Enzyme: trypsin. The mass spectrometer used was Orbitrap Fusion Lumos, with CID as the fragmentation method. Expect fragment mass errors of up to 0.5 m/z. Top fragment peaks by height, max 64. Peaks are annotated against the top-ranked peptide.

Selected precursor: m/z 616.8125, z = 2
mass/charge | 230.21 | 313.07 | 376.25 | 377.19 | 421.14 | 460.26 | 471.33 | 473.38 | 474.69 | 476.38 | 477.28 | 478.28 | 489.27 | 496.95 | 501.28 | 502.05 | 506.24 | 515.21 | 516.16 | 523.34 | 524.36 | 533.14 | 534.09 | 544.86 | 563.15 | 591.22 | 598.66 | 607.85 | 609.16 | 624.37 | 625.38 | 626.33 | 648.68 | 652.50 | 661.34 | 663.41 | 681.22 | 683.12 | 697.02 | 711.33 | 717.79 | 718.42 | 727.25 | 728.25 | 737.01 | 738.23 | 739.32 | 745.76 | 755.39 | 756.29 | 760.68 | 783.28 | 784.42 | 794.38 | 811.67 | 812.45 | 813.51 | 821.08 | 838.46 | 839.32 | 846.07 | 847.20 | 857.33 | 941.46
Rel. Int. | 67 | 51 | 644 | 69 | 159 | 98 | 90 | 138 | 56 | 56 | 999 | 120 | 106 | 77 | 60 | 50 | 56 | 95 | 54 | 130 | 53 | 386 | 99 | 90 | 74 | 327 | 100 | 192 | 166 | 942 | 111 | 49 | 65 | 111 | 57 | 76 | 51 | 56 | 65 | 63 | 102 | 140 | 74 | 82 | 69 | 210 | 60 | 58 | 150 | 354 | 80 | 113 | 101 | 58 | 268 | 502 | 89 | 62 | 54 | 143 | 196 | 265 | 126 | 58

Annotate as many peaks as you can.
mz,ion
376.25,y1 +K(+229.16)
477.28,y2 +T
624.37,y3 +F
755.39,y4 +M
812.45,y5 +G
941.46,y6 +E
471.33,y6++
544.86,y7++ +F
421.14,b4
609.16,b6 +GM
756.29,b7 +F
857.33,b8 +T
794.38,y5-H2O
591.22,b6-H2O
738.23,b7-H2O
839.32,b8-H2O
728.25,a7
460.26,y2-NH3 or b5-H2O
607.85,precursor-H2O++
377.19,y1 13C
478.28,y2 13C
625.38,y3 13C
739.32,b7-H2O 13C
813.51,y5 13C

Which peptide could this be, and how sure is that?
SGFEGMFTK(+229.16)
Confidence: very strong, 99%
Alternative assignments: none in contention

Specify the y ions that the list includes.
y1, y2, y3, y4, y5, y6 and y7.